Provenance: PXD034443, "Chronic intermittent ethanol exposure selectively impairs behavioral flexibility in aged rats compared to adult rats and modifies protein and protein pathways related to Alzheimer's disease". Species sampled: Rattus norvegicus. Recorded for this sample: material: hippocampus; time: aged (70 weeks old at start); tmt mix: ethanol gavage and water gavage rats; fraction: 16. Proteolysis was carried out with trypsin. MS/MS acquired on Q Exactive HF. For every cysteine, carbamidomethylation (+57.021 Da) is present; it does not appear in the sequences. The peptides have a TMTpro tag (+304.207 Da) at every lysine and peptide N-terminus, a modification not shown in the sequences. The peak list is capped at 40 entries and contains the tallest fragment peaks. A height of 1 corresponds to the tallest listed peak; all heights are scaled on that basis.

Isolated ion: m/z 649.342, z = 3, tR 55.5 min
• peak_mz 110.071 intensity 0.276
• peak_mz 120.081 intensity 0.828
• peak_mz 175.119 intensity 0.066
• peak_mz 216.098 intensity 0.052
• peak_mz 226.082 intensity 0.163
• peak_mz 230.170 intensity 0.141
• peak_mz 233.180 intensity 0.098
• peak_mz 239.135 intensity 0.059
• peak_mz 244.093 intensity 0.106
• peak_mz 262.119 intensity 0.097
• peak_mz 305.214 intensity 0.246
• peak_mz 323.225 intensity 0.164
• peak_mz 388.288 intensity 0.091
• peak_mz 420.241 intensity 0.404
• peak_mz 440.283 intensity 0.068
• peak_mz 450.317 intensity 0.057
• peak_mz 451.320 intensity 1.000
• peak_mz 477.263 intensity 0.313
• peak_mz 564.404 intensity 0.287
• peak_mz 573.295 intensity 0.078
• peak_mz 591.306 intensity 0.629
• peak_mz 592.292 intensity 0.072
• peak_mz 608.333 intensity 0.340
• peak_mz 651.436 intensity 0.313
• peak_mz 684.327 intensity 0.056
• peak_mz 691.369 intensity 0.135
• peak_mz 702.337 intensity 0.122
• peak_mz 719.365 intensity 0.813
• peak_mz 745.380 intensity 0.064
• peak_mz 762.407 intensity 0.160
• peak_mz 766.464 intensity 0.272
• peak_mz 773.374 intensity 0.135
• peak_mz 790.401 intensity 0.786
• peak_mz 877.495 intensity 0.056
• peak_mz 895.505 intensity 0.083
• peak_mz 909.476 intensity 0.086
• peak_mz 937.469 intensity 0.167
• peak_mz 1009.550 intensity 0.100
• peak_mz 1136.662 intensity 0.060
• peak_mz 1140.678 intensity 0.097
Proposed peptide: N(deam)GNQAFNEDSLK
Probability: 0.99
Modified residues: deamidation on N1
Calculated mass: 1945.0038 Da
Intensity explained: 81%
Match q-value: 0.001
Protein match: Late endosomal/lysosomal adaptor, MAPK and MTOR activator 2 (Lamtor2, A0A1B0GWT7)
Protein positions: 161-172
Species: Rattus norvegicus
Observed mass: 1945.004 Da
Residues the ladder does not order: none
Peaks accounted for: 120.081 is F immonium, 216.098 is NE-CO internal, 226.082 is NE-H2O internal, 244.093 is NE internal, 262.119 is FN internal, 305.214 is cleaved tag, 420.241 is b1, 451.320 is y1, 477.263 is b2, 564.404 is y2, 573.295 is b3-H2O, 591.306 is b3, 651.436 is y3, 691.369 is a4, 702.337 is b4-NH3, 719.365 is b4, 762.407 is a5, 766.464 is y4, 773.374 is b5-NH3, 790.401 is b5, 877.495 is y5-H2O, 895.505 is y5, 909.476 is a6, 937.469 is b6, 1009.550 is y6